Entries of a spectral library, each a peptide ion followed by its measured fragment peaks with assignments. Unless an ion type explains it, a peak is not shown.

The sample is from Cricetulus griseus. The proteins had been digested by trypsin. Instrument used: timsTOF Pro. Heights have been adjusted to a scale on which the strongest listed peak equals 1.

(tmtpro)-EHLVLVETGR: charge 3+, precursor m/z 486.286
- 110.072: 1.000 [H immonium]
- 434.257: 0.446 [b1]
- 158.092: 0.209 [y1-NH3]
- 571.312: 0.194 [b2]
- 406.262: 0.137 [a1]
- 543.319: 0.137 [a2]
- 674.381: 0.099 [y6]
- 561.298: 0.089 [y5]
- 684.396: 0.043 [b3]
- 886.530: 0.043 [y8]
- 286.162: 0.026 [b2^2]
- 656.412: 0.023 [a3]
Estimated probability: 0.95